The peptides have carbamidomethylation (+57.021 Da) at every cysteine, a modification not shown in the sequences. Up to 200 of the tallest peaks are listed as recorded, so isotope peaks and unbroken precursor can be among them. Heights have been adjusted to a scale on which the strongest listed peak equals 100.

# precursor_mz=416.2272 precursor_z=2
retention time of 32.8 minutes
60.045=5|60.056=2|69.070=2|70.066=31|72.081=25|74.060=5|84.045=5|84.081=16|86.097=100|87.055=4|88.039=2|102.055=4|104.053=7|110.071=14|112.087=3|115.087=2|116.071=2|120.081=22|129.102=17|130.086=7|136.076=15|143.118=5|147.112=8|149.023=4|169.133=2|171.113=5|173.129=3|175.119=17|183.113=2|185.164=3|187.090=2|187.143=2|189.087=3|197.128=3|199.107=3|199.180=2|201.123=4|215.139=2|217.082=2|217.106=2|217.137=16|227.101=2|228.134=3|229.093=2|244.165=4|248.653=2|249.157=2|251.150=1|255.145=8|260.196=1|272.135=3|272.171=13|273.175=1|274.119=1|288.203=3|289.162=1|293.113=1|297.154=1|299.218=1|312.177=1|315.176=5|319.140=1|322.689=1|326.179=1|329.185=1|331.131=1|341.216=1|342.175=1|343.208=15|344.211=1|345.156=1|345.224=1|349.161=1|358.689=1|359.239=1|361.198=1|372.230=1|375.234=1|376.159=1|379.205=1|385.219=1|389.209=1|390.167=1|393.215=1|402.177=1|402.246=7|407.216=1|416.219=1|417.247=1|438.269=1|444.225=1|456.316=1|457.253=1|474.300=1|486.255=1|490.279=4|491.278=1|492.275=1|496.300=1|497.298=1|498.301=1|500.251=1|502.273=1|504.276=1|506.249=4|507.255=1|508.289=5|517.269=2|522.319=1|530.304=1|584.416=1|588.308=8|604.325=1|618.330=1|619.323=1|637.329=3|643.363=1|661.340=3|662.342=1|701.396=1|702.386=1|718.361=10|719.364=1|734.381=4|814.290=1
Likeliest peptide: LGGNFAPR
How sure: 99%
Could also be: none close
Formula: C37H58N12O10 | Theoretical neutral mass: 830.4399 Da | Precursor mass error: -0.0 ppm | Bonds covered: 7 of 7 | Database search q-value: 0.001 | Order not fixed by the main ion series: none
Ions assigned: immonium P = 70.066, immonium L/I = 86.097, immonium N = 87.055, immonium R-NH3 = 112.087, immonium F = 120.081, a2 = 143.118, b2 = 171.113, y1 = 175.119, b3 = 228.134, int. GGN = 229.093, y2-NH3 = 255.145, y2 = 272.171, y2 13C = 273.175, int. GNF = 319.140, y3-NH3 = 326.179, b4 = 342.175, y3 = 343.208, y3 13C = 344.211, int. GGNF = 376.159, y4 = 490.279, y5 = 604.325, y6 = 661.340, y6 13C = 662.342, y7 = 718.361, y7 13C = 719.364

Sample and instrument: The sample was prepared from Schistosoma mansoni. Sample details: material: male head; time: adult, 45 days after mouse infection; sex: male. Digestion was done with trypsin.